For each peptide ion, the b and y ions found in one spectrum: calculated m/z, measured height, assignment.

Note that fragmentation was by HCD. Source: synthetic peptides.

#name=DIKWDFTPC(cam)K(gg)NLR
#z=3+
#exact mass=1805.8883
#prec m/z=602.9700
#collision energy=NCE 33
#m/z|Abundance|assignment
175.119|0.110|y_1
229.118|0.050|b_2
288.203|0.040|y_2
402.246|0.090|y_3
451.237|0.780|y_6++
453.721|0.020|b_7++
501.761|0.050|y_7++
543.293|0.060|b_4
644.384|0.140|y_4
658.320|0.220|b_5
789.896|0.070|y_11++
804.414|0.240|y_5
805.388|0.230|b_6
901.467|1.000|y_6
906.436|0.060|b_7
1002.515|0.050|y_7

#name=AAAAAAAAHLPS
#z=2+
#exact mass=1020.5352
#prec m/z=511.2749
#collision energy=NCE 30
#m/z|Abundance|assignment
106.050|0.050|y_1
143.081|0.700|b_2
203.103|0.430|y_2
214.119|1.000|b_3
285.156|0.610|b_4
316.187|0.080|y_3
333.682|0.020|y_7++
353.685|0.020|b_9++
356.193|0.310|b_5
369.201|0.070|y_8++
404.719|0.030|y_9++
427.230|0.130|b_6
440.238|0.020|y_10++
453.246|0.110|y_4
498.267|0.070|b_7
524.283|0.100|y_5
569.304|0.050|b_8
595.320|0.210|y_6
666.357|0.330|y_7
706.363|0.100|b_9
737.394|0.350|y_8
808.431|0.190|y_9
819.447|0.120|b_10
879.468|0.120|y_10

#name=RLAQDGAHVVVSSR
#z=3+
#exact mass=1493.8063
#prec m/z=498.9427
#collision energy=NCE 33
#m/z|Abundance|assignment
175.119|0.070|y_1
262.151|0.020|y_2
292.661|0.020|b_5++
321.172|0.020|b_6++
341.230|0.020|b_3
349.183|0.100|y_3
392.227|0.260|y_7++
425.220|0.980|b_8++
427.746|0.020|y_8++
448.251|0.340|y_4
456.257|0.190|y_9++
469.288|0.030|b_4
474.754|0.270|b_9++
524.288|0.110|b_10++
547.320|1.000|y_5
573.823|0.020|b_11++
584.315|0.250|b_5
613.318|0.020|y_12++
641.337|0.120|b_6
646.388|0.630|y_6
669.860|0.020|y_13++
712.374|0.770|b_7
783.447|0.070|y_7
849.433|0.100|b_8

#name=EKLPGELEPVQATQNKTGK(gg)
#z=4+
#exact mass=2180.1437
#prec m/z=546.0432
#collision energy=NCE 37
#m/z|Abundance|assignment
258.145|0.230|b_2
261.156|0.690|y_1
318.177|0.460|y_2
371.229|0.620|b_3
419.225|0.440|y_3
445.738|0.070|y_7++
472.248|0.140|y_12+++
497.266|0.130|b_9++
525.303|0.170|b_5
545.286|0.100|y_9++
547.320|0.500|y_4
643.347|0.270|y_11++
654.346|1.000|b_6
661.363|0.580|y_5
767.430|0.430|b_7
789.421|0.180|y_6
890.469|0.600|y_7
896.472|0.340|b_8
961.506|0.530|y_8
962.510|0.200|y_17++
1089.565|0.190|y_9
1092.594|0.070|b_10

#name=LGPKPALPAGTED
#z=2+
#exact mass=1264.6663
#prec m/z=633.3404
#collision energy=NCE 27
#m/z|Abundance|assignment
134.045|0.020|y_1
171.113|0.010|b_2
263.087|0.200|y_2
364.135|0.090|y_3
387.747|0.100|b_8++
396.261|0.050|b_4
421.157|0.090|y_4
423.266|0.090|b_9++
451.777|0.160|b_10++
492.194|0.030|y_5
502.300|0.180|b_11++
548.288|0.140|y_11++
564.350|0.130|b_6
566.822|0.080|b_12++
576.798|0.030|y_12++
589.246|0.620|y_6
677.434|1.000|b_7
702.330|0.030|y_7
774.487|0.030|b_8
845.524|0.260|b_9
870.420|0.040|y_9
902.546|0.180|b_10
1003.594|0.190|b_11

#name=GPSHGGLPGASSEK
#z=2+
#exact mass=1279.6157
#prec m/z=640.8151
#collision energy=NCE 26
#m/z|Abundance|assignment
147.113|0.150|y_1
155.081|0.070|b_2
242.114|0.030|b_3
276.155|0.060|y_2
352.180|0.020|b_8++
363.187|0.080|y_3
379.172|0.430|b_4
416.209|0.030|b_10++
436.194|0.170|b_5
450.219|0.120|y_4
459.725|0.020|b_11++
493.215|0.070|b_6
520.262|1.000|y_11++
521.257|0.020|y_5
563.778|0.300|y_12++
567.762|0.050|b_13++
606.299|0.740|b_7
612.304|0.180|y_13++
675.331|0.850|y_7
703.352|0.020|b_8
760.374|0.020|b_9
788.415|0.060|y_8
831.411|0.090|b_10
845.436|0.190|y_9
902.458|0.650|y_10
918.443|0.060|b_11
1005.475|0.030|b_12
1039.517|0.060|y_11
1126.549|0.110|y_12
1134.517|0.140|b_13